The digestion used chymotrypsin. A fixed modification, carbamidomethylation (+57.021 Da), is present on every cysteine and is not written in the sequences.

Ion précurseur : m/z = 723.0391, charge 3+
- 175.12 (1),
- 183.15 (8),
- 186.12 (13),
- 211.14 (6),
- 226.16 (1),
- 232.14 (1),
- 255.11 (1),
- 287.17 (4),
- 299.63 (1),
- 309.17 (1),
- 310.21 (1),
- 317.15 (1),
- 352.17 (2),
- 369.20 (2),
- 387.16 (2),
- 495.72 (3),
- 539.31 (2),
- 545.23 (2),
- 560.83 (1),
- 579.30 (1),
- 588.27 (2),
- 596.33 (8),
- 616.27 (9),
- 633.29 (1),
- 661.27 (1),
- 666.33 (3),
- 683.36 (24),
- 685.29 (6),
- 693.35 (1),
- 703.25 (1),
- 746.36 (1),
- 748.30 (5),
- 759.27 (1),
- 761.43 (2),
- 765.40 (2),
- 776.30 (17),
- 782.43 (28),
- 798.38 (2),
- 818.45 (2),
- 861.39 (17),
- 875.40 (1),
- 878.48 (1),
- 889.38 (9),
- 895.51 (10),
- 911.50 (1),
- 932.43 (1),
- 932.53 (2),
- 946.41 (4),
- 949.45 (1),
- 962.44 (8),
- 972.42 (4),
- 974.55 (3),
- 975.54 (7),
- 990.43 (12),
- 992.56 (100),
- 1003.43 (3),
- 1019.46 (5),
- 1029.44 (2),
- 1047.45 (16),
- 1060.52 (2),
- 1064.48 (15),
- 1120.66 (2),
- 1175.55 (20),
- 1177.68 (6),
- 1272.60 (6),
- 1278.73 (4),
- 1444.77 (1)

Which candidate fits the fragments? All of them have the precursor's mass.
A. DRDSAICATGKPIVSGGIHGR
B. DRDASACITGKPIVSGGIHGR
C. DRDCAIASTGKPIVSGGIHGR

Choice B, DRDASACITGKPIVSGGIHGR.

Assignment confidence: 99%
Peak assignments: 175.12 = y(1), 183.15 = PI-28 internal, 186.12 = GK internal, 211.14 = PI internal, 226.16 = KP internal, 232.14 = y(2), 255.11 = b(2)-17, 287.17 = TGK internal, 299.63 = b(6)-18^2, 310.21 = PIV internal, 352.17 = y(3)-17, 369.20 = y(3), 387.16 = b(3), 495.72 = b(9)^2, 539.31 = y(5), 545.23 = b(5), 560.83 = y(11)^2, 579.30 = y(6)-17, 588.27 = b(11)^2, 596.33 = y(6), 616.27 = b(6), 666.33 = y(7)-17, 683.36 = y(7), 693.35 = b(13)^2, 748.30 = a(7), 759.27 = b(7)-17, 765.40 = y(8)-17, 776.30 = b(7), 782.43 = y(8), 861.39 = a(8), 878.48 = y(9)-17, 889.38 = b(8), 895.51 = y(9), 962.44 = a(9), 972.42 = b(9)-18, 974.55 = y(10)-18, 975.54 = y(10)-17, 990.43 = b(9), 992.56 = y(10), 1019.46 = a(10), 1029.44 = b(10)-18, 1047.45 = b(10), 1120.66 = y(11), 1175.55 = b(11), 1177.68 = y(12), 1272.60 = b(12), 1278.73 = y(13)